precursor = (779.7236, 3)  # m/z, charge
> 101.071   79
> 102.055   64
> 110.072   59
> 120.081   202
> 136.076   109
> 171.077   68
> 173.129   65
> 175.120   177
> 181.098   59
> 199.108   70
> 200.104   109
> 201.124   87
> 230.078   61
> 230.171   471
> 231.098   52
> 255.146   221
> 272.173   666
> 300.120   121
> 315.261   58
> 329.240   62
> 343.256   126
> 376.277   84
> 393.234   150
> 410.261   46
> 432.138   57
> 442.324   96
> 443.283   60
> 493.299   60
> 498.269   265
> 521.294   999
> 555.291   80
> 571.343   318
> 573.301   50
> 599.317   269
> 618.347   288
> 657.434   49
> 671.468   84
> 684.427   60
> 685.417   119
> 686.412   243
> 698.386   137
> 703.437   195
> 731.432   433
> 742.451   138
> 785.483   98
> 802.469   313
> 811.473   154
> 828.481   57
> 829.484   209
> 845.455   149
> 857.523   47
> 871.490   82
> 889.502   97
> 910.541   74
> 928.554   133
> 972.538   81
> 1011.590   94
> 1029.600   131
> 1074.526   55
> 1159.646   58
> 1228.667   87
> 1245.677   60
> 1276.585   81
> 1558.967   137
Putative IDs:
1) [TMT6plex]-YQPLASTASDNDFVTPEPR	99%
Share of listed intensity explained: 64%
Backbone bonds with an ion: 14 of 18
Protein: Condensin complex subunit 1 (NCAPD2, Q15021)
Stretches of unproven order: T7-A8, S9-D10, N11-D12, P16-E17
Marked peaks: 175.120: y1, 272.173: y2, 498.269: y4, 599.317: y5, 698.386: y6, 845.455: y7, 1074.526: y9, 1276.585: y11, 393.234: b1, 521.294: b2, 618.347: b3, 731.432: b4, 802.469: b5, 889.502: b6, 255.146: y2-NH3, 871.490: b6-H2O, 972.538: b7-H2O, 493.299: a2, 703.437: a4, 173.129: VT-CO internal, 181.098: TP-H2O internal, 199.108: TP internal, 201.124: VT internal, 230.078: DN internal, 432.138: SDND internal, 101.071: immonium Q, 102.055: immonium E, 120.081: immonium F, 136.076: immonium Y, 230.171: cleaved tag

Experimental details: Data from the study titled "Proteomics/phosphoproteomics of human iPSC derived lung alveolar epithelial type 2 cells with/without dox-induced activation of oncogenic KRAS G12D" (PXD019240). Species sampled: Homo sapiens. Recorded for this sample: strain: iPSC line with NKX2-1 GFP and SFTPC tdTomato reporters; material: iPSC-derived alveolar epithelial type 2 cells; genotype: doxycycline-inducible KRAS G12D in AAVS1; extract: whole proteome; tmt mix: doxycycline vs vehicle. Proteolytic enzyme: trypsin. Spectrometer: Q Exactive HF-X. Note that fragments of known charge are reported as if singly charged.